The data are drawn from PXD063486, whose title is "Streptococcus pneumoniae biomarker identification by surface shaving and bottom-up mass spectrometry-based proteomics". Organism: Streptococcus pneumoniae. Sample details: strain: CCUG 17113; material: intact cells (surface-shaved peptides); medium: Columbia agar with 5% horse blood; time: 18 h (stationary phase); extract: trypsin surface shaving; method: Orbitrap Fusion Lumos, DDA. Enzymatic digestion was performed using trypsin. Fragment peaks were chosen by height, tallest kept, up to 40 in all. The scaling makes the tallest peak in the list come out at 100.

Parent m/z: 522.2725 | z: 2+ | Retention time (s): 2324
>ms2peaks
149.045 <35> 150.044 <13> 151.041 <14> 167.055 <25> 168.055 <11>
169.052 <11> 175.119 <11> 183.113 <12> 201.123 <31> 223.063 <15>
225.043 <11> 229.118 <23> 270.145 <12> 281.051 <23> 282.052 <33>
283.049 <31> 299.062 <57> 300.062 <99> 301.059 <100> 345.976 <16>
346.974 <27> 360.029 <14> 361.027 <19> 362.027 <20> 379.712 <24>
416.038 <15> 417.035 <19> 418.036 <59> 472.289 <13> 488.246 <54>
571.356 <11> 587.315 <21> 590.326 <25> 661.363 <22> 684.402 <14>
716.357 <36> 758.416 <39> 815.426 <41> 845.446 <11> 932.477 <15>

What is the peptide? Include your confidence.
EVVEVPTDR
Confidence: 99%
Lower-ranked matches: none

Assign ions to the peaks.
mz,ion
488.246,y4
815.426,y7
716.357,y6
201.123,a2
229.118,b2
587.315,y5
175.119,y1

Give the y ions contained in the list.
y1, y4, y5, y6 and y7.

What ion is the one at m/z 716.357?
The identity of the m/z 716.357 peak is y6: the last 6 residues (EVPTDR), charge 1+.

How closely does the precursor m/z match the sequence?
Calculated m/z: 522.2720; error: +0.9 ppm.

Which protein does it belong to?
Beta-galactosidase (bgaA, Q9KGU0), residues 2151 to 2159; it is shared, with other genes numbering 3.